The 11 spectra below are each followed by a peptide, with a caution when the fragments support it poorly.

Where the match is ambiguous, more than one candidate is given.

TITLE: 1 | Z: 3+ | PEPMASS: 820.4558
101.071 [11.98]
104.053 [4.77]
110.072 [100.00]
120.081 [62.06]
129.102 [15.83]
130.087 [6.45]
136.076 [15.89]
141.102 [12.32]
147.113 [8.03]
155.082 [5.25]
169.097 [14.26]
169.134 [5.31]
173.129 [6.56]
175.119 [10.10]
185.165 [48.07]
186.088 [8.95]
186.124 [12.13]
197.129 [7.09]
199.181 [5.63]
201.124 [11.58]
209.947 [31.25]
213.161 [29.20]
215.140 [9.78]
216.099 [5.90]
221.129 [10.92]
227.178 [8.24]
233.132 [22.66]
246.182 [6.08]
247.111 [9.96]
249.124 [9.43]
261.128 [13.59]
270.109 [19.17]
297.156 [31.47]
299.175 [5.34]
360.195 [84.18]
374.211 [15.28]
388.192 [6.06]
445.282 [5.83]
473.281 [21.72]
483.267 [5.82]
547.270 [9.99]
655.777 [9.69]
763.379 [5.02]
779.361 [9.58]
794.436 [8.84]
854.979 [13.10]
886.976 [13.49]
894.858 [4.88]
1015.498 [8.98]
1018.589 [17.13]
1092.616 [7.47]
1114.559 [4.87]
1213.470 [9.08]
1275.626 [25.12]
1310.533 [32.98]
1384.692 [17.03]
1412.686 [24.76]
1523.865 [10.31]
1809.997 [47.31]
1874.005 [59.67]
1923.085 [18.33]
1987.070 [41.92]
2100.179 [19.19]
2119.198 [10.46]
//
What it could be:
- LVM[Oxidation]LLTNAPSIRDVLLFPQM[Oxidation]R [0.90]
Bonds covered: 8 of 20; From protein: Lysine--tRNA ligase (lysS, P37477); Protein positions: 477-497
Ion assignments:
mz,ion
101.071,immonium Q
104.053,immonium M
120.081,immonium F
175.119,y1
185.165,a2
213.161,b2
360.195,b3
374.211,M[Oxidation]LL internal
445.282,a4
473.281,b4
483.267,y4-CH4SO
547.270,y4
794.436,y13++
854.979,y15-CH4SO++
886.976,y15++
1523.865,y13-CH4SO
1809.997,y16-CH4SO
1874.005,y16
1923.085,y17-CH4SO
1987.070,y17
2100.179,y18

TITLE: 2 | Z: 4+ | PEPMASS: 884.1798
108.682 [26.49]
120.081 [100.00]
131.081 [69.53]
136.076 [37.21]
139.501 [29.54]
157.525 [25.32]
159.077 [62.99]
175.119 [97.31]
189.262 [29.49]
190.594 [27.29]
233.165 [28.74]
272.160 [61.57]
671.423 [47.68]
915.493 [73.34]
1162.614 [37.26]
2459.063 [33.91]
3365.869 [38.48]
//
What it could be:
- SAIANAEHNYEM[Oxidation]DANNLVISQAFVDEGPTLKR [0.60]
Ion assignments:
mz,ion
120.081,immonium F
131.081,a2
136.076,immonium Y
159.077,b2
175.119,y1
272.160,b3
671.423,y6
915.493,y8

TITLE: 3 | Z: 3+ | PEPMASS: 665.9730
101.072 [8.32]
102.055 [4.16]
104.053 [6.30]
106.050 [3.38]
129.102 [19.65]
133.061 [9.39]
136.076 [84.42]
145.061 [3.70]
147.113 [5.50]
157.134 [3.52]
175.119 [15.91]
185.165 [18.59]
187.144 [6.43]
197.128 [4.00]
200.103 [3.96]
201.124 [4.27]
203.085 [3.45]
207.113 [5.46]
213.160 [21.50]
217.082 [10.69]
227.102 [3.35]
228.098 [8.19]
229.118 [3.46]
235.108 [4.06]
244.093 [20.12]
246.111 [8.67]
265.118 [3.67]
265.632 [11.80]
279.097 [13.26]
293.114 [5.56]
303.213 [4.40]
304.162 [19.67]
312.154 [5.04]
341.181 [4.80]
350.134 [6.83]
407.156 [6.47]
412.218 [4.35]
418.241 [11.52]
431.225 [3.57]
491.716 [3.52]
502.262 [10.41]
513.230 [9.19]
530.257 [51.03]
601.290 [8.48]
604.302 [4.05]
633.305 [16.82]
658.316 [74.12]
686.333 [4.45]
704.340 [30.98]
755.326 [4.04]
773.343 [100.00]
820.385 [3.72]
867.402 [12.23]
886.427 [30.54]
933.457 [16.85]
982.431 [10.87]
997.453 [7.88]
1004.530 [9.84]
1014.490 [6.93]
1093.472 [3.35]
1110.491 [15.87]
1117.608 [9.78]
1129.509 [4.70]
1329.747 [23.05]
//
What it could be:
- SGKGTAMAYDQIDGAPEER [0.99]
Bonds covered: 14 of 18; From protein: Elongation factor Tu (tuf, P33166); Protein positions: 40-58
Ion assignments:
mz,ion
101.072,immonium Q
102.055,immonium E
104.053,immonium M
136.076,immonium Y
145.061,b2
175.119,y1
201.124,ID-CO internal
203.085,AM internal
207.113,b5-H2O++
227.102,PE internal
229.118,ID internal
235.108,AY internal
244.093,DQ internal
265.632,y4++
279.097,YD internal
304.162,y2
350.134,AYD internal
407.156,YDQ internal
431.225,b5
491.716,b10++
502.262,b6
513.230,y4-NH3
530.257,y4
601.290,y5
633.305,b7
658.316,y6
686.333,b8-H2O
704.340,b8
755.326,y7-H2O
773.343,y7
867.402,b9
886.427,y8
982.431,b10
997.453,y9-NH3
1014.490,y9
1093.472,b11-NH3
1110.491,b11
1129.509,y10

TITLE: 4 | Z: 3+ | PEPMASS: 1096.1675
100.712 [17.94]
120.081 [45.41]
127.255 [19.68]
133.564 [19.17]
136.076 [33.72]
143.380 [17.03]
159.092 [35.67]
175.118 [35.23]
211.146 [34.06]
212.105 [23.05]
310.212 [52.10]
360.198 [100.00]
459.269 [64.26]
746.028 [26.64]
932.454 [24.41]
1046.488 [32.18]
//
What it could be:
- YDDNFPLVVWQTGSGTQSNMNMNEVVANR [0.60]
Ion assignments:
mz,ion
120.081,immonium F
136.076,immonium Y
159.092,immonium W
175.118,y1
310.212,PLV internal
360.198,y3
459.269,y4
932.454,y8
1046.488,y9

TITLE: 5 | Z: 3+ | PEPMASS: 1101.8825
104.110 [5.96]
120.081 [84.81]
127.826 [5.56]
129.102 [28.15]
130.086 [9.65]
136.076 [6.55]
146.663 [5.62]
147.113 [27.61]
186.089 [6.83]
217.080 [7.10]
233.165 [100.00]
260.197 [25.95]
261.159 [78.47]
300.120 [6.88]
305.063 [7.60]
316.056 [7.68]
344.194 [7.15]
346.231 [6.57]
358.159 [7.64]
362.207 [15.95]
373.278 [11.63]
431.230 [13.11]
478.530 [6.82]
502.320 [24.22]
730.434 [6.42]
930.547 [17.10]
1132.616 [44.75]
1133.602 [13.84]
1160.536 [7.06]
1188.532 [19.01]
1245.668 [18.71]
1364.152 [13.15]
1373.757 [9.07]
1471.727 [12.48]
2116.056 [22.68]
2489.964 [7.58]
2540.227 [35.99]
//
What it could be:
- LFTSESVTEGHPDKIC[+71.0371]DQISDSILDEILK [0.90]
From protein: S-adenosylmethionine synthase (metK, P54419); Protein positions: 7-35
Ion assignments:
mz,ion
120.081,immonium F
129.102,y1-H2O
130.086,y1-NH3
147.113,y1
217.080,SE internal
233.165,a2
260.197,y2
261.159,b2
344.194,b3-H2O
358.159,LDE internal
362.207,b3
373.278,y3
431.230,b4-H2O
502.320,y4
730.434,y6
930.547,y8
1132.616,y10
1188.532,b11
1373.757,y12
1471.727,y26++
2116.056,y18
2540.227,y22

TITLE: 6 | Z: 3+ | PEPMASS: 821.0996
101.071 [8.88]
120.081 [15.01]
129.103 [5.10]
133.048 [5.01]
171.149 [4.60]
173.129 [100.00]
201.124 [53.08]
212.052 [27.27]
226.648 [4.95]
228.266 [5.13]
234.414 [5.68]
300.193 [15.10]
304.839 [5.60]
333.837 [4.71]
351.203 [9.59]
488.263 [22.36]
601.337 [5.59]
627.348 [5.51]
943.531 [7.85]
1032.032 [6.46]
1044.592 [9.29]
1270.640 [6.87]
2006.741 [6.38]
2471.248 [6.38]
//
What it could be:
- TVVVGRGEQTENFTTQIIHFGK [0.90]
Bonds covered: 8 of 21; From protein: Iron-sulfur cluster assembly protein SufD (sufD, O32165); Protein positions: 290-311
Ion assignments:
mz,ion
101.071,immonium Q
120.081,immonium F
129.103,y1-H2O
173.129,a2
201.124,b2
300.193,b3
351.203,y3
488.263,y4
943.531,y8
1032.032,y18++
1044.592,y9
1270.640,b12

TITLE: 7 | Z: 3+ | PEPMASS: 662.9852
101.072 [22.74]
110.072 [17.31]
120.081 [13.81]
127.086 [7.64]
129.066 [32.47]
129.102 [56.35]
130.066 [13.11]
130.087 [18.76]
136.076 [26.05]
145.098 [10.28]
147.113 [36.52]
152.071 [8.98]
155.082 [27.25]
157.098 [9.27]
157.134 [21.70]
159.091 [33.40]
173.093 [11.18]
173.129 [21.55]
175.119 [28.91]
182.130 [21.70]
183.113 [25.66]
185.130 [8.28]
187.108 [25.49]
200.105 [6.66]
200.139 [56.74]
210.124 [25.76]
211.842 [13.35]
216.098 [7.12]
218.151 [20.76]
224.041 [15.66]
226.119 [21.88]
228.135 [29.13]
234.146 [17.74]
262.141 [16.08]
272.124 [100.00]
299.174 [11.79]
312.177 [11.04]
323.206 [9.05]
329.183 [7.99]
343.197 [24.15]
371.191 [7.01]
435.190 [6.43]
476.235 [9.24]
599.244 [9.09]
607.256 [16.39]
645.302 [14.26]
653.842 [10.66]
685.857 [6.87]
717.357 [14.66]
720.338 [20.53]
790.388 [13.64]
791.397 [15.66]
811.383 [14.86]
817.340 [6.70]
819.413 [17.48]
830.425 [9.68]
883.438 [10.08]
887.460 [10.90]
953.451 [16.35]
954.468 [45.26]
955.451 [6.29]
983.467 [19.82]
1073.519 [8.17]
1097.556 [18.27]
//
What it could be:
- GAAPQEGKDWQVISEEDK [0.90]
Bonds covered: 8 of 17; From protein: Uncharacterized protein YlbN (ylbN, O34445); Protein positions: 134-151
Ion assignments:
mz,ion
101.072,a2
129.066,b2
129.102,y1-H2O
130.087,y1-NH3
147.113,y1
159.091,immonium W
200.105,b3
262.141,y2
607.256,y5
717.357,y12++
720.338,y6
790.388,b15-NH3++
819.413,y7

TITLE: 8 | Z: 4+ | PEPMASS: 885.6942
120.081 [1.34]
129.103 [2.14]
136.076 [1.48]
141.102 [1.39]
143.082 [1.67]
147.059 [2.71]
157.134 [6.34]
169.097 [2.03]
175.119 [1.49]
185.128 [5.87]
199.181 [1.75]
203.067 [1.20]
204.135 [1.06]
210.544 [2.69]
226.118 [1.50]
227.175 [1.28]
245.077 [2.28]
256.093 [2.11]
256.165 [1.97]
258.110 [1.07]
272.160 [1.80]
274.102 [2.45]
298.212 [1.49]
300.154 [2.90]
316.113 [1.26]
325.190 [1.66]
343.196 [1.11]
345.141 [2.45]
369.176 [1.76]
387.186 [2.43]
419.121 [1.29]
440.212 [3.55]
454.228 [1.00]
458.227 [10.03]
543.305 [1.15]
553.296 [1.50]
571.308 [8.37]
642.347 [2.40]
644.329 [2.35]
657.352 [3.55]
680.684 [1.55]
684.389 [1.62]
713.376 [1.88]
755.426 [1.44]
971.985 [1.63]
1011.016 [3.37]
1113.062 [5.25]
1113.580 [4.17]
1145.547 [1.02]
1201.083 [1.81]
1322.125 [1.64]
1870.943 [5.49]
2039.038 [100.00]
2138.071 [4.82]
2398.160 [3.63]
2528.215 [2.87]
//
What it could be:
- ALDSAIIAAADEC[+71.0371]SVPAGGALAVDRHEFAASVTNR [0.90]
From protein: Methylenetetrahydrofolate--tRNA-(uracil-5-)-methyltransferase TrmFO (trmFO, P39815); Protein positions: 75-109
Ion assignments:
mz,ion
120.081,immonium F
141.102,PA-CO internal
143.082,AA internal
157.134,a2
169.097,PA internal
175.119,y1
185.128,b2
199.181,II-CO internal
203.067,DS internal
226.118,PAG internal
227.175,II internal
245.077,DE internal
256.093,DSA-H2O internal
256.165,IAA internal
258.110,AAD internal
272.160,a3
274.102,DSA internal
298.212,AII internal
300.154,b3
316.113,ADE internal
369.176,b4-H2O
387.186,b4
419.121,DEC[+71.0371] internal
440.212,b5-H2O
458.227,b5
553.296,b6-H2O
571.308,b6
644.329,y11++
684.389,b7
713.376,y21+++
755.426,b8
1011.016,y20-H2O++
1113.062,y22++
1322.125,y25++
1870.943,y18
2138.071,b23
2528.215,y24

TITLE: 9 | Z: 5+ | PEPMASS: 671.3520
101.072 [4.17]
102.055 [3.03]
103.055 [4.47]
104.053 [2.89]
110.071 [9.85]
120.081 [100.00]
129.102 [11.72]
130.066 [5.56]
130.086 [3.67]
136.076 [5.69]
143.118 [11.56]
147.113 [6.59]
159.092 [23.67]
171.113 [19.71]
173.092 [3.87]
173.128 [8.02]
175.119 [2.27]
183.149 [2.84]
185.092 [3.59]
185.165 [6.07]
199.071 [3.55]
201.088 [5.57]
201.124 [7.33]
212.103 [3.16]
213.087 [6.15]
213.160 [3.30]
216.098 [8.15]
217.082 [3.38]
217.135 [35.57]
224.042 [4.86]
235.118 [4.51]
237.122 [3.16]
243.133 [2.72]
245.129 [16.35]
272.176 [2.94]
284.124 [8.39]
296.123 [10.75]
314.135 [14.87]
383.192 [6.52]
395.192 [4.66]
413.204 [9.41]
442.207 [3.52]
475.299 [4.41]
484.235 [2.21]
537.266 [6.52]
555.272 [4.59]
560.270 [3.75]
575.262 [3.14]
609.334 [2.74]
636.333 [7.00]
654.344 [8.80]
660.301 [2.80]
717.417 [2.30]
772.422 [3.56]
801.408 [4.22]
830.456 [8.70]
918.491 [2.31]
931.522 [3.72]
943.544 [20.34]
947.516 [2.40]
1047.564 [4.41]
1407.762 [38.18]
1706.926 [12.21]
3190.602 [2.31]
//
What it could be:
- VAAPDTVFPFSQAESVWLPNHKDVLETARK [0.90]
Bonds covered: 10 of 29; From protein: Pyruvate dehydrogenase E1 component subunit beta (pdhB, P21882); Protein positions: 292-321
Ion assignments:
mz,ion
101.072,immonium Q
102.055,immonium E
110.071,immonium H
120.081,immonium F
129.102,y1-H2O
130.086,y1-NH3
143.118,a2
147.113,y1
159.092,immonium W
171.113,b2
173.092,TA internal
173.128,TV-CO internal
185.092,PD-CO internal
185.165,VL-CO internal
199.071,DT-H2O internal
201.088,AE internal
201.124,TV internal
212.103,PN internal
213.087,PD internal
213.160,VL internal
216.098,SQ internal
217.082,DT internal
217.135,FP-CO internal
243.133,LE internal
245.129,FP internal
284.124,APD internal
296.123,PDT-H2O internal
314.135,PDT internal
413.204,PDTV internal
475.299,y4
537.266,b6-H2O
555.272,b6
560.270,PDTVF internal
636.333,b7-H2O
654.344,b7
717.417,y6
801.408,b8
931.522,y8
1407.762,y12
1706.926,y14

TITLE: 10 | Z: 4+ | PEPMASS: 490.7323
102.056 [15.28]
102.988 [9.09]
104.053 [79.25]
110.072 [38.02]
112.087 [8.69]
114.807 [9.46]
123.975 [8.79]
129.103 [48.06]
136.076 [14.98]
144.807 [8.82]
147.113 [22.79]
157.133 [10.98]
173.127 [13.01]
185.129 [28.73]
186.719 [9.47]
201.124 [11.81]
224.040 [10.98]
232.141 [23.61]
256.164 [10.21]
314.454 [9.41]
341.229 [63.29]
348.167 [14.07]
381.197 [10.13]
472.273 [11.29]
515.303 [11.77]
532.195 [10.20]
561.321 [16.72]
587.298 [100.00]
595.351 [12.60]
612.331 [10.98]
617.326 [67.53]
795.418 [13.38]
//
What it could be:
- RLAMDMEEVHMPGTNTK [0.90]
Bonds covered: 5 of 16; From protein: Teichoic acid poly(glycerol phosphate) polymerase (tagF, P13485); Protein positions: 480-496
Ion assignments:
mz,ion
102.056,immonium E
104.053,immonium M
110.072,immonium H
112.087,immonium R-NH3
129.103,y1-H2O
147.113,y1
157.133,LA-CO internal
185.129,LA internal
341.229,b3
472.273,b4
587.298,b5
617.326,y6

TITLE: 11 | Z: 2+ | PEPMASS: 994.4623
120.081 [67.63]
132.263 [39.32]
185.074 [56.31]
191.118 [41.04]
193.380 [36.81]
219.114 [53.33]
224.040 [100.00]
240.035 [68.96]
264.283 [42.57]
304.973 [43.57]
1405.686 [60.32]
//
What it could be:
- FANSYLEVM[Oxidation]NERENQK [0.60]
Ion assignments:
mz,ion
120.081,immonium F
191.118,a2
219.114,b2
1405.686,y11

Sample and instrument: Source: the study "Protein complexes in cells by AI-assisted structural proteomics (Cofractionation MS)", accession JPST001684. Source organism: Bacillus subtilis subsp. subtilis str. 168. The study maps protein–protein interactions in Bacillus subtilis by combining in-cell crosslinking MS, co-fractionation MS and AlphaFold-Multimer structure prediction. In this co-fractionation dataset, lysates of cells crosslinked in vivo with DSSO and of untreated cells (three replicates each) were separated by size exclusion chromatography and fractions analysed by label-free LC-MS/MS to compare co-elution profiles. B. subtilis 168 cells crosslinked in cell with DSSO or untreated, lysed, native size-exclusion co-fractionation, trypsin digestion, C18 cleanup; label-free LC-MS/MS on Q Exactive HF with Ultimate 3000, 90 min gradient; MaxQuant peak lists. Proteins were cut into peptides with trypsin.